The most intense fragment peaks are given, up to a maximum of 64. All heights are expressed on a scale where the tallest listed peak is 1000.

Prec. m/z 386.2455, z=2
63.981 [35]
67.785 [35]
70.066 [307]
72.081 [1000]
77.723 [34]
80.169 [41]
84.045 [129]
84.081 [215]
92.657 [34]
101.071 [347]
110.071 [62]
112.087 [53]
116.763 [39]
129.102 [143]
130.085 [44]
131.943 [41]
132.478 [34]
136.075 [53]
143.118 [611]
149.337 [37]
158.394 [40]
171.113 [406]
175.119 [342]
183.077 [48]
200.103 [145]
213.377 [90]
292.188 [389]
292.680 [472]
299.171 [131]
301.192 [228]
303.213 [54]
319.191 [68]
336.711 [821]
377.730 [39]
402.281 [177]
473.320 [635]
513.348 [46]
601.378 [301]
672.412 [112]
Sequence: VAQAVKR 99%
Elemental formula: C33H62N12O9
Theoretical neutral mass: 770.4763 Da
Precursor error: +0.2 ppm
Backbone bonds with an ion: 6 of 6
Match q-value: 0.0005
Stretches of unproven order: none
Fragment annotation:
  72.081 V immonium
  84.045 Q-NH3 immonium
  84.081 K-NH3 immonium
  101.071 Q immonium
  112.087 R-NH3 immonium
  143.118 a2
  171.113 b2
  175.119 y1
  200.103 internal-AQ
  292.680 y5-NH3^2+
  299.171 b3
  301.192 y5^2+
  303.213 y2
  336.711 y6^2+
  377.730 prec-NH3^2+
  402.281 y3
  473.320 y4
  601.378 y5
  672.412 y6

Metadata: This sample is of Maribacter sp. MAR_2009_72 origin. Conditions of this sample: strain: MAR_2009_72 (DSM 29384); material: cells; medium: HaHa_100V with 0.3 g/L casamino acids; treatment: galactose; dose: 2 g/L; time: harvest at OD600 0.25. The proteins were cleaved with trypsin. Fragmentation by HCD; spectra measured on Q Exactive HF.